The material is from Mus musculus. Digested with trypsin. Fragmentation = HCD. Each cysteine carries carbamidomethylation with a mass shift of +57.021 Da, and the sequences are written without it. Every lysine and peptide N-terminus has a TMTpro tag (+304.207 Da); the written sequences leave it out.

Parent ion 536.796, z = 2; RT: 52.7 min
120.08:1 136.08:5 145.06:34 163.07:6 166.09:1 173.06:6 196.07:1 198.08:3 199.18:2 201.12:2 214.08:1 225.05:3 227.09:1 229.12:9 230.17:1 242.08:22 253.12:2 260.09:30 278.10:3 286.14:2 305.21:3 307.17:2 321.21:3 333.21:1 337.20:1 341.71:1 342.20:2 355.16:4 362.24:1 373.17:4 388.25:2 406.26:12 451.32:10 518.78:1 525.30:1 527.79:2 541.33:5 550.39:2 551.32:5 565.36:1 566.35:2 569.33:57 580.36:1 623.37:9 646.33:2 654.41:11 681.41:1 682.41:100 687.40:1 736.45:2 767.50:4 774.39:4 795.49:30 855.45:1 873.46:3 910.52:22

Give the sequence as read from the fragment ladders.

The precursor is at m/z 536.796, its charge is 2+, and its neutral mass is 1071.577 Da.

From a start of one proton (1.007), the b ions read from the N-terminal end:
b1 406.26: +405.25 = T with the terminal +304.21
b2 569.33: +163.07 = Y
b3 682.41: +113.08 = L/I
b4 795.49: +113.08 = L/I
b5 910.52: +115.03 = D
Step from the last b ion to MH+ less water: 144.05 = perhaps G + S (order unknown)

Sequence with mass gaps: TYLLD<144.05>. Each L may be isoleucine.

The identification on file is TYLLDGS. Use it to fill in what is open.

- GS: calculated 144.053, observed 144.05
Whole peptide: calculated 1071.577 Da, measured 1071.577.

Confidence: good, 95%
Annotated peaks:
163.07 y2+
278.10 y3+
406.26 b1+
569.33 b2+
682.41 b3+
795.49 b4+
910.52 b5+
145.06 y2-H2O+
260.09 y3-H2O+
373.17 y4-H2O+
551.32 b2-H2O+
541.33 a2+
654.41 a3+
767.50 a4+
527.79 p-H2O++
173.06 int DG
201.12 int LD-CO
229.12 int LD
286.14 int LDG
342.20 int LLD
136.08 imm Y
305.21 cleaved tag